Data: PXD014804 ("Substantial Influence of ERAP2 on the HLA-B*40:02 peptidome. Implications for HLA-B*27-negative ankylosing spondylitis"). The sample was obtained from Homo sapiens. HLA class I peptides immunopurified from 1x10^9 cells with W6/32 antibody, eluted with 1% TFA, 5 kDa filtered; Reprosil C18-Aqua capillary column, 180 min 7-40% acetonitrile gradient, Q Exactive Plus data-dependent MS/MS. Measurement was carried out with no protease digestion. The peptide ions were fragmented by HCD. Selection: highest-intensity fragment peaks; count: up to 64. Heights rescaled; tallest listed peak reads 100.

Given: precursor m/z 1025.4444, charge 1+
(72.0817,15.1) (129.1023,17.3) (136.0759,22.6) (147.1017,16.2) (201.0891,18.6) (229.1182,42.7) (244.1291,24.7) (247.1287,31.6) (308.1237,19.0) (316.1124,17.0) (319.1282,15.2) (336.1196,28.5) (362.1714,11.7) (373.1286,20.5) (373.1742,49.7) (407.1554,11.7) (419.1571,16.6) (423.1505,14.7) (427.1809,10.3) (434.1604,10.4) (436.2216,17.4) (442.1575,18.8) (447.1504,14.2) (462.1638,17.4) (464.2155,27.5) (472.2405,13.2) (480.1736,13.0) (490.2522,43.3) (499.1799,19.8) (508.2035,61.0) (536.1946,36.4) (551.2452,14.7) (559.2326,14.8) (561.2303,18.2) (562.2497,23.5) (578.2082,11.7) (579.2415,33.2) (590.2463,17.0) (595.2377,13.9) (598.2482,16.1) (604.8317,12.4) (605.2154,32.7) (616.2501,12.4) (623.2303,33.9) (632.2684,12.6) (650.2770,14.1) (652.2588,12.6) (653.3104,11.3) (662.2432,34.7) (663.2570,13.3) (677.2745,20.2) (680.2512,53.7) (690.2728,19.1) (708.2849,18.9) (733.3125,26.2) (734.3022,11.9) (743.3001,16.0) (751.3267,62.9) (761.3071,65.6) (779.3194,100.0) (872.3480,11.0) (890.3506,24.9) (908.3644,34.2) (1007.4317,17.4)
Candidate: AEDGYSGVEV
Probability: 99%
Not ruled out: none
Mods: none; Chemical formula: C43H64N10O19; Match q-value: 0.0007; Protein match: Small ribosomal subunit protein uS3 (RPS3, P23396); Taxon: Homo sapiens; Measured neutral mass: 1024.437 Da
Fragment matches: y(2) at 247.13; y(5) at 490.25; y(6) at 653.31; b(2) at 201.09; b(3) at 316.11; b(4) at 373.13; b(5) at 536.19; b(6) at 623.23; b(7) at 680.25; b(8) at 779.32; b(9) at 908.36; y(2)-H2O at 229.12; y(5)-H2O at 472.24; b(6)-H2O at 605.22; b(7)-H2O at 662.24; b(8)-H2O at 761.31; b(9)-H2O at 890.35; a(5) at 508.20; a(6) at 595.24; a(7) at 652.26; a(8) at 751.33; precursor-H2O at 1007.43; SGV internal at 244.13; GYS internal at 308.12; DGY internal at 336.12; SGVE internal at 373.17; DGYS internal at 423.15; imm. V at 72.08; imm. Y at 136.08